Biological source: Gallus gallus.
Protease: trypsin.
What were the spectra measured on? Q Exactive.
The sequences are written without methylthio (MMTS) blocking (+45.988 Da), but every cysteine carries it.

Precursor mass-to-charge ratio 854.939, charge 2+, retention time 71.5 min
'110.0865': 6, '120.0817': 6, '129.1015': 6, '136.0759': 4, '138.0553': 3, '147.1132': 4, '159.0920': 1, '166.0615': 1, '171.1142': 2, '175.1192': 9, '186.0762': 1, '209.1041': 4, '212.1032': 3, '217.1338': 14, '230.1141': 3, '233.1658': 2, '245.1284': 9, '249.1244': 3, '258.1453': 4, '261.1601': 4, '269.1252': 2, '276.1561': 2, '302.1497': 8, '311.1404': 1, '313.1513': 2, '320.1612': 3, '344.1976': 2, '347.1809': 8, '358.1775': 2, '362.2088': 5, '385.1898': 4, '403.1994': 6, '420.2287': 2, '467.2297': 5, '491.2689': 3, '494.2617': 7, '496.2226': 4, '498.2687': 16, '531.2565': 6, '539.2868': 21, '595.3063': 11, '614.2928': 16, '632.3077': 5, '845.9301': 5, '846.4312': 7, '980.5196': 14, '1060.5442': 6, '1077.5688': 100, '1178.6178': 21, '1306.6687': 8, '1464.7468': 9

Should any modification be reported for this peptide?
The answer is no.

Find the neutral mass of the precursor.
Neutral mass = 2 × (m/z − 1.00728) = 1707.863 Da.

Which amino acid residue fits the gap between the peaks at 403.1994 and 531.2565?
Measured gap 128.0571 versus residue mass 128.0586: a match to glutamine (Q).

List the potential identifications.
PFGTQTPPGLSQPPER
Conf.: firm, 99%

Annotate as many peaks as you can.
immonium F at 120.08; int GL at 171.11; y1+ at 175.12; int TQ-H2O at 212.10; a2+ at 217.13; int TQ at 230.11; b2+ at 245.13; int GLS at 258.15; b3+ at 302.15; int SQP at 313.15; b4-H2O+ at 385.19; b4+ at 403.20; y4+ at 498.27; b5+ at 531.26; y10++ at 539.29; b6-H2O+ at 614.29; b6+ at 632.31; prec-H2O++ at 845.93; prec-NH3++ at 846.43; y9+ at 980.52; y10-NH3+ at 1060.54; y10+ at 1077.57; y11+ at 1178.62; y12+ at 1306.67; y14+ at 1464.75